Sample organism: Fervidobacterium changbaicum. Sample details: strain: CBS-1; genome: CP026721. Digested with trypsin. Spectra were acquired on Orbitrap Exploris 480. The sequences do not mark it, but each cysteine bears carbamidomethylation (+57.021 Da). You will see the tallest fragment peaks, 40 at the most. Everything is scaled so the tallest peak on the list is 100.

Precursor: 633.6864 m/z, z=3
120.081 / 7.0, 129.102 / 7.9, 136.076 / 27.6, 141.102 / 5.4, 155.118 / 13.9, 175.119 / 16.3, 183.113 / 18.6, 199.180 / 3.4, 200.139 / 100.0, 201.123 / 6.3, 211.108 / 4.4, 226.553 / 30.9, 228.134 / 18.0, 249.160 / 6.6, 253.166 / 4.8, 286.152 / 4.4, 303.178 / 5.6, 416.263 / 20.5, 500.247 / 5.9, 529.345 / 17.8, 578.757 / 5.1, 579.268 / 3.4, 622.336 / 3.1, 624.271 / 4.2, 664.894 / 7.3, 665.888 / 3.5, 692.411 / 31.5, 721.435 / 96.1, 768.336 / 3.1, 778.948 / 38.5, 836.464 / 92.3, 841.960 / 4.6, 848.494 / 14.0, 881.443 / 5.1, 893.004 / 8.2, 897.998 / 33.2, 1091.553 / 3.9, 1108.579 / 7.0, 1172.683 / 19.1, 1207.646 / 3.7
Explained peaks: 136.076 imm(Y), 175.119 y1, 200.139 a2, 211.108 b2-NH3, 228.134 b2, 286.152 y2-NH3, 303.178 y2, 416.263 y3, 500.247 int DDIR, 529.345 y4, 664.894 y12++, 692.411 y5, 721.435 y13++, 778.948 y14++, 836.464 y15++, 848.494 y7, 881.443 b8, 893.004 y16++, 1091.553 b11-NH3, 1108.579 b11, 1172.683 y11, 1207.646 b12
Best candidate: NLDDIRPGGLGVYIIQR, near certain, 99%
Modifications: none
Chemical formula: C84H139N25O25
Error: -0.0 ppm
Explained intensity: 77%
Bonds covered: 14 of 16
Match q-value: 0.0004
Protein's organism: Fervidobacterium changbaicum
Observed mass: 1898.037 Da
Order taken from the database: P7-G8, G9-L10